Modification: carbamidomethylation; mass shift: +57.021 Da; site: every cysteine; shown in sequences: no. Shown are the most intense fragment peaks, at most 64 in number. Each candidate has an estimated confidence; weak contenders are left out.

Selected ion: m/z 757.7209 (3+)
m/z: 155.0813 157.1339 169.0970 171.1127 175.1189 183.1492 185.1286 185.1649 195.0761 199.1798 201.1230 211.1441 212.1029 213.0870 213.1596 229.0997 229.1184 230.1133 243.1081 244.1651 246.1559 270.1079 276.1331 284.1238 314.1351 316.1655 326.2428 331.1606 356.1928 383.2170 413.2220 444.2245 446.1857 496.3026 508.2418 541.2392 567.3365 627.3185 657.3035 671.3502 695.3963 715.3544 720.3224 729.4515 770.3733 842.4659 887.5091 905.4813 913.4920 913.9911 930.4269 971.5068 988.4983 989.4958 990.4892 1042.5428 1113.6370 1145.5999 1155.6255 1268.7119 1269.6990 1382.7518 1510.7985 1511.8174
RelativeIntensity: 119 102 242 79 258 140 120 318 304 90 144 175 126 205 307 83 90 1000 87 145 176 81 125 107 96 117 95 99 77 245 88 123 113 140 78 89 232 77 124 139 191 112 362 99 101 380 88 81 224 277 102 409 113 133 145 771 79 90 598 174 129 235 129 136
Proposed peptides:
1. TQTDPAFQNLLAEFQALHAR	99%
Formula: C101H155N29O31
Error: -1.5 ppm
Bonds covered: 16 of 19
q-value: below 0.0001
Protein match: Dimethylsulfoniopropionate lyase DddQ (dddQ, Q5LT18)
Precursor neutral mass: 2270.141 Da
Order not fixed by the main ion series: T1-Q2, P5-F7
Peak labels: 230.11 (b2) | 1042.54 (y9) | 1155.63 (y10) | 971.51 (y8) | 842.47 (y7) | 913.99 (y16++ isotope) | 175.12 (y1) | 383.22 (y3) | 169.10 (int PA) | 1382.75 (y12) | 567.34 (y5) | 913.49 (y16++) | 213.09 (b2-NH3) | 695.40 (y6) | 246.16 (y2) | 1268.71 (y11) | 496.30 (y4) | 671.35 (int PAFQNL) | 1510.80 (y13) | 212.10 (b2-H2O) | 276.13 (int FQ) | 444.22 (int PAFQ) | 185.13 (int LA) | 316.17 (int PAF) | 446.19 (b4) | 284.12 (int DPA) | 157.13 (int LA-CO) | 331.16 (b3) | 314.14 (b3-NH3) | 413.22 (y7-NH3++) | 243.11 (int QN) | 356.19 (int QNL)

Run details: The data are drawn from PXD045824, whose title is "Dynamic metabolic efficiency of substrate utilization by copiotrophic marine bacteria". The study covers Alteromonas macleodii and Ruegeria pomeroyi DSS-3. Digestion enzyme: trypsin. Acquisition instrument: Orbitrap Fusion.